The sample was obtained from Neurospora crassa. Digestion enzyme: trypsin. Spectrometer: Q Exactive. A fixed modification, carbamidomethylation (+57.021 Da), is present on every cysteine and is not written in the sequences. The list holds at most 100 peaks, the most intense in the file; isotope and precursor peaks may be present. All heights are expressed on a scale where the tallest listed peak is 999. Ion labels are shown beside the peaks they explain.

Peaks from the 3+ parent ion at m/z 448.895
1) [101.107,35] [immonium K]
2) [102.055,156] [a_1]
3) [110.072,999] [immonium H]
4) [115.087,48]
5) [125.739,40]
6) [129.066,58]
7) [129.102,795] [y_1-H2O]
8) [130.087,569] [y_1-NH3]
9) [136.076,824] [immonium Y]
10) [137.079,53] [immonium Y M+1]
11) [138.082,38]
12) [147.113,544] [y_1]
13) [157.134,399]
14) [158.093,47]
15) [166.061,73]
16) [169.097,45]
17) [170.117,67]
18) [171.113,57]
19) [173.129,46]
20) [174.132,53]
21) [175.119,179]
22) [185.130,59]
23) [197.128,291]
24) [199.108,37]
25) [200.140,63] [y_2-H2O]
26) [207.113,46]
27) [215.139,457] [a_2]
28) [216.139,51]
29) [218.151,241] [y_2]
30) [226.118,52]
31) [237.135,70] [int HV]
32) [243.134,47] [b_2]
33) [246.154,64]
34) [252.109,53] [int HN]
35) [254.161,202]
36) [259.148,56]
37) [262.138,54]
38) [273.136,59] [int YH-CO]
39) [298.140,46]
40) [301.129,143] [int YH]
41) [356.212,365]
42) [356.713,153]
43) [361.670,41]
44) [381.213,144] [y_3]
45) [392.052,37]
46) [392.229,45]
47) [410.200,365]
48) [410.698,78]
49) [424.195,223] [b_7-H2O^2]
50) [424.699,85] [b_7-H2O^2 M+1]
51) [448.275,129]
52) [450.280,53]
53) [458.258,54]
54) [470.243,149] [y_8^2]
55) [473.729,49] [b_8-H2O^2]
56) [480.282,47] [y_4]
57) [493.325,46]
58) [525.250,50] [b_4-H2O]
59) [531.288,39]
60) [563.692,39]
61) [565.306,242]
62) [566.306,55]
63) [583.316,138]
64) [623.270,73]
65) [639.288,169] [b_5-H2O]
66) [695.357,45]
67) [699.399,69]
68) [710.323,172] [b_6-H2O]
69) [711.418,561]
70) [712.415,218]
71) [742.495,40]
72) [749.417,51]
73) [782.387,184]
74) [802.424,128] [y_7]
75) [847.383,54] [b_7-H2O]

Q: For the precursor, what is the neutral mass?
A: 1343.663 Da [(m/z − 1.00728) × 3].

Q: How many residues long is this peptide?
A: Residues: 11.

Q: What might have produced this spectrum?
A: ELYHNAHVYAK
Certainty: near certain, 99%
Other contenders: -